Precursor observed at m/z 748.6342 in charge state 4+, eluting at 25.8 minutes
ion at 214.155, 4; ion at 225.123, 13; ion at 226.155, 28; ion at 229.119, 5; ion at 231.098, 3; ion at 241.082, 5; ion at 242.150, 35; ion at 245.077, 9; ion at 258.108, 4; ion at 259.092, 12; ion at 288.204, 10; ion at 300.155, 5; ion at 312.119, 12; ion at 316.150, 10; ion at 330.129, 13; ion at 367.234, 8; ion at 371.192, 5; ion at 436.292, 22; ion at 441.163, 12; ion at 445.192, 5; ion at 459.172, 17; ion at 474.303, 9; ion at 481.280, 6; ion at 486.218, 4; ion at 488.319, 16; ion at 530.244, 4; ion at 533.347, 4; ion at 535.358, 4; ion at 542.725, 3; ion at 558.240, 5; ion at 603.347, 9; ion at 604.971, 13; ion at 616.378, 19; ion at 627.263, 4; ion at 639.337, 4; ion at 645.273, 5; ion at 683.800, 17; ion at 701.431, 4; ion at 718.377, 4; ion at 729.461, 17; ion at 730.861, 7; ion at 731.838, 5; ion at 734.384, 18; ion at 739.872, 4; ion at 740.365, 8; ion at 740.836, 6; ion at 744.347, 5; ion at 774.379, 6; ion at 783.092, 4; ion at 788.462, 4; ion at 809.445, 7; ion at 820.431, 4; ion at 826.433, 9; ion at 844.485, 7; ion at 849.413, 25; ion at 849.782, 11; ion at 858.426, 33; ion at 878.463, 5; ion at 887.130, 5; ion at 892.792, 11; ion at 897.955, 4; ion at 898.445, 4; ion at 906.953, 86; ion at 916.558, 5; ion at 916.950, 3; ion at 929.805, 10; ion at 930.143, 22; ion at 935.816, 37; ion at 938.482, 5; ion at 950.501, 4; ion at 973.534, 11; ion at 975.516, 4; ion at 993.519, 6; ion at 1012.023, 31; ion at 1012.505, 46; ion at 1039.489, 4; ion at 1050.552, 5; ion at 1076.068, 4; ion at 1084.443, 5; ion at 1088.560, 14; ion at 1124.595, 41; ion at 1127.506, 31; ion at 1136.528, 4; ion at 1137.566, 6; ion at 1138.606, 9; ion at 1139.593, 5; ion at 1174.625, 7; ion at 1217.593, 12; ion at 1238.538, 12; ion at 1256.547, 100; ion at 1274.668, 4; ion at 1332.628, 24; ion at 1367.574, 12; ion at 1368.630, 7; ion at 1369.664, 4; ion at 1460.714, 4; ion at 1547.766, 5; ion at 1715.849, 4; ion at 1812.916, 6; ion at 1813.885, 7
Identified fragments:
288.204	y2 +LR
488.319	y4 +SI
616.378	y5 +Q
729.461	y6 +I
844.485	y7 +D
973.534	y8 +E
1088.560	y9 +D
1217.593	y10 +E
1332.628	y11 +D
1460.714	y12 +K
730.861	y12++
1547.766	y13 +S
774.379	y13++
1715.849	y15 +PA
858.426	y15++
906.953	y16++ +P
604.971	y16+++
1012.023	y18++ +PL
1076.068	y19++ +K
1124.595	y20++ +P
783.092	y21+++ +V
849.782	y23+++ +AE
892.792	y24+++ +E
935.816	y25+++ +E
316.150	b3 +SVE
445.192	b4 +E
645.273	b6 +AE
744.347	b7 +V
849.413	y15-H2O++
897.955	y16-H2O++
898.445	y16-NH3++
627.263	b6-H2O
214.155	int(IQ-CO)
226.155	int(PK)
229.119	int(VE)
231.098	int(EE-CO)
241.082	int(EE-H2O)
242.150	int(IQ)
245.077	int(DE)
259.092	int(EE)
300.155	int(AEV)
312.119	int(EEA-H2O)
330.129	int(EEA)
436.292	int(PKPL)
459.172	int(EEAE)
481.280	int(PPASK)
486.218	int(EDIQ)
533.347	int(PKPLP)
Sequence: SVEEAEVPKPLPPASKDEDEDIQSILR
Confidence: high, 99%
Formula: C129H211N33O48; Theoretical neutral mass: 2990.5084 Da; Precursor mass error: -0.2 ppm; Backbone bonds with an ion: 20 of 26; From protein: Ladinin-1 (LAD1, O00515); Organism: Homo sapiens; Order not fixed by the main ion series: S1-V2, A5-E6, P10-L11, P13-A14, S24-I25, L26-R27

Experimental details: Source species: Homo sapiens. Sample conditions: run type: fraction series; strain: Hep3B; material: cells; health: hepatocellular carcinoma; method: Q Exactive, data-dependent LC-MS/MS; fraction: fraction 23. For these spectra the fragmentation method was HCD.